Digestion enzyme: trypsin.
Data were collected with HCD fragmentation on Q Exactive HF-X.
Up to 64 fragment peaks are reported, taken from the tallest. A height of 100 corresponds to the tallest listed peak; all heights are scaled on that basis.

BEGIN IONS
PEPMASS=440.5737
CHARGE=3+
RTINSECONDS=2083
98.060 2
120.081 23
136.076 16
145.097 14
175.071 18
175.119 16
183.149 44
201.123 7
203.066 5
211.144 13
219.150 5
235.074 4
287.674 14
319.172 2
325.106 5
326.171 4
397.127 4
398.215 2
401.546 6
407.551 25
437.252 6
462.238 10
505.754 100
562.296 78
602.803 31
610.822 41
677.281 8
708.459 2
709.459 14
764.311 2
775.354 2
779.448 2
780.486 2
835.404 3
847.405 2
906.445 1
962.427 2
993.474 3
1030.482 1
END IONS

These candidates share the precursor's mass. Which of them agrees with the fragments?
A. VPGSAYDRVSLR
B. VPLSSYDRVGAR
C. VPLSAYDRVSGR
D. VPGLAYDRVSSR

Answer: C
b and y ion matches: 3 for A, 5 for B, 7 for C and 3 for D.

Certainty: 99%
Ion assignments:
- y1, 175.12
- y3, 319.17
- y5^2+, 287.67
- y8^2+, 462.24
- y9^2+, 505.75
- y10^2+, 562.30
- y11^2+, 610.82
- y11^3+, 407.55
- y7-NH3, 835.40
- y8-NH3, 906.45
- y9-NH3, 993.47
- internal-PL-CO, 183.15
- internal-LS, 201.12
- internal-PL, 211.14
- immonium Y, 136.08